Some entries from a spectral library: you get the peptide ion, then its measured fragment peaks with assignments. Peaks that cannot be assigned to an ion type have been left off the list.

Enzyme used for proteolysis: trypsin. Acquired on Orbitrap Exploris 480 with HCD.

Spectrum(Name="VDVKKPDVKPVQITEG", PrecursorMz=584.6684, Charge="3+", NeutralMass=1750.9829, x=[101.0708, 102.0549, 187.0711, 187.1071, 205.0814, 215.1022, 288.1189, 306.1286, 325.1863, 442.2686, 505.3039, 570.3639, 603.3681, 658.8874, 659.3885, 723.9369, 724.4388, 765.4569, 765.9574, 774.4620, 774.9634, 782.4418, 881.5111, 1009.6042], relInt=[23, 41, 100, 10, 20, 18, 8, 19, 19, 7, 10, 9, 10, 9, 11, 23, 31, 11, 15, 17, 19, 13, 10, 8], assignment=["imm. Q", "imm. E", "y2-H2O", "a2", "y2", "b2", "y3-H2O", "y3", "int. PVQ", "b4", "b9(2+)", "b5", "b11(2+)", "b12-NH3(2+)", "b12-NH3(2+) iso1", "b13(2+)", "b13(2+) iso1", "b14-H2O(2+)", "b14-NH3(2+)", "b14(2+)", "b14(2+) iso1", "b7", "b8", "b9"])
Conf.: 99%

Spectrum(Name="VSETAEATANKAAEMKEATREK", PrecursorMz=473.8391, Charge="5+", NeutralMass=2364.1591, x=[102.0549, 104.0529, 129.1022, 145.0970, 159.1127, 173.0919, 187.1075, 189.0868, 201.0871, 217.0815, 302.1335, 488.2378, 496.7625, 502.5912, 502.9282, 526.2742, 559.9575, 561.2823, 583.6359, 596.8011, 604.3398, 626.6498, 632.3198, 650.3288, 684.0134, 696.3683, 733.3837, 753.3926, 788.9070, 839.4340, 874.9546, 939.4677], relInt=[89, 15, 100, 52, 49, 70, 33, 84, 26, 74, 13, 14, 35, 13, 14, 40, 67, 17, 96, 20, 22, 55, 43, 64, 90, 14, 43, 31, 24, 31, 25, 21], assignment=["imm. E", "imm. M", "y1-H2O", "int. TA-CO", "a2", "int. TA", "b2", "int. SE-CO", "int. AE", "int. SE", "int. ETA", "b5", "y8(2+)", "y13(3+)", "y13(3+) iso1", "y14(3+)", "y15(3+)", "y9(2+)", "y16(3+)", "y10(2+)", "y5", "y17(3+)", "y11(2+)", "y18(3+)", "y19(3+)", "y12(2+)", "y6", "y13(2+)", "y14(2+)", "y15(2+)", "y16(2+)", "y17(2+)"])
Conf.: 99%

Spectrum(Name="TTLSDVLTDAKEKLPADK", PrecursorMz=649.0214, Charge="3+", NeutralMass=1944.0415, x=[102.0548, 129.1021, 130.0862, 147.1124, 173.1282, 175.1055, 183.1490, 185.0917, 201.1228, 203.1021, 211.1435, 284.1226, 298.1753, 430.2288, 500.2990, 608.3323, 643.3415, 664.8750, 714.4076, 771.9197, 806.4376, 815.4396, 862.9734, 871.9797, 891.4586, 922.5063, 1114.6064, 1215.6622], relInt=[22, 71, 29, 10, 8, 39, 12, 22, 8, 44, 18, 11, 16, 25, 7, 11, 9, 20, 15, 25, 9, 96, 9, 100, 14, 14, 8, 10], assignment=["imm. E", "y1-H2O", "y1-NH3", "y1", "int. LS-CO", "a2", "int. LP-CO", "b2-H2O", "int. LS", "b2", "int. LP", "int. PAD", "b3-H2O", "y4", "y9(2+)", "y11(2+)", "prec-NH3(3+)", "y12(2+)", "y13(2+)", "y14(2+)", "y15-H2O(2+)", "y15(2+)", "y16-H2O(2+)", "y16(2+)", "b17-NH3(2+)", "y17(2+)", "y10", "y11"])
Conf.: 99%

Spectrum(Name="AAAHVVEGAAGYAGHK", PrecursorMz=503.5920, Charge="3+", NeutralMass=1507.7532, x=[101.0707, 102.0548, 110.0714, 115.0865, 129.0659, 129.1023, 130.0863, 136.0756, 143.0813, 147.1124, 195.0884, 209.1022, 266.1240, 266.1608, 284.1707, 288.1496, 316.6608, 323.1819, 339.6809, 341.1921, 351.1766, 352.1793, 368.1938, 387.6961, 394.2204, 403.7106, 412.2299, 416.2081, 422.2508, 450.2448, 471.7266, 549.3141, 575.2936, 632.3145, 648.3224, 678.3575, 683.8481, 703.3511, 735.3778, 774.3846, 788.4020, 806.4151, 831.4124, 877.4481, 934.4745, 960.4485, 1059.5272], relInt=[6, 13, 14, 11, 10, 7, 4, 35, 12, 7, 5, 4, 4, 5, 11, 14, 25, 8, 4, 14, 15, 38, 15, 7, 4, 11, 38, 8, 9, 26, 4, 20, 24, 100, 5, 13, 4, 55, 64, 6, 5, 64, 14, 7, 14, 6, 4], assignment=["int. GA-CO", "imm. E", "imm. H", "a2", "int. GA", "y1-H2O", "y1-NH3", "imm. Y", "b2", "y1", "int. GH", "int. AH", "int. AGH", "y2-H2O", "y2", "y5(2+)", "y6(2+)", "y3-H2O", "b7(2+)", "y3", "b4", "y7(2+)", "b8(2+)", "y8(2+)", "y4-H2O", "b9(2+)", "y4", "y9(2+)", "a5", "b5", "y10-H2O(2+)", "b6", "y5", "y6", "y13(2+)", "b7", "y14(2+)", "y7", "b8", "y8", "b9-H2O", "b9", "y9", "b10", "b11", "y10", "y11"])
Conf.: 99%